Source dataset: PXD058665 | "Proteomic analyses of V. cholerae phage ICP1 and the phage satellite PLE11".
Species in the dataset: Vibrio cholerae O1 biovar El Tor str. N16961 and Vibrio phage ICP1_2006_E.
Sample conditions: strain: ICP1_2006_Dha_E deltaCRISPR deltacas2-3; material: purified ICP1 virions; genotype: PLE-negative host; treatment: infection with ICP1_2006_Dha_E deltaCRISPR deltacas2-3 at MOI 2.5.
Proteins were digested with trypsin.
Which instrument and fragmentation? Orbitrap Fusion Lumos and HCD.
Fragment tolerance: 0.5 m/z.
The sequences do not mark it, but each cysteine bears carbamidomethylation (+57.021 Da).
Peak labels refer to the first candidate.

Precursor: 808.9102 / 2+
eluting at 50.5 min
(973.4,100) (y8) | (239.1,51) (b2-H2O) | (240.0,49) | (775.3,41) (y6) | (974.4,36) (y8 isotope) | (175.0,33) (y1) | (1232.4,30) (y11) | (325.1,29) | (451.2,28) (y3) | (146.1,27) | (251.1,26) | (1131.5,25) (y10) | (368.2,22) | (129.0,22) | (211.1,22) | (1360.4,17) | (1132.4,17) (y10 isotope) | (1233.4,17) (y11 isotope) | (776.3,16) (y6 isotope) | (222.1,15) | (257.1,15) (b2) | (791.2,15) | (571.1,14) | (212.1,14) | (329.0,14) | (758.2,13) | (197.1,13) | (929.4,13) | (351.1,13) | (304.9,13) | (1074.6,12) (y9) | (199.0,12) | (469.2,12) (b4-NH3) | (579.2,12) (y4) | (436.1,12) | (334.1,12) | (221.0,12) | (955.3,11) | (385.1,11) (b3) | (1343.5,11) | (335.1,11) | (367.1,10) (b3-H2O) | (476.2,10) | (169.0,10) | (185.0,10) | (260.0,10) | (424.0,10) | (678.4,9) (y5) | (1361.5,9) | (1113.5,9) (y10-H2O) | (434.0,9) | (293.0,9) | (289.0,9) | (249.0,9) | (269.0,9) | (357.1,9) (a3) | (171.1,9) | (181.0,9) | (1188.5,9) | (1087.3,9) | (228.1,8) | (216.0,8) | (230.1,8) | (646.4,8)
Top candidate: QQQTGTPTPVQFQ(deam)R
ID confidence: high
Formula: C69H109N21O24
Calculated mass: 1615.7954 Da
Explained intensity: 45%
Cleavages seen: 10 of 13
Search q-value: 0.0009
Neutral mass: 1615.806 Da
Order taken from the database: P7-T8, F12-Q13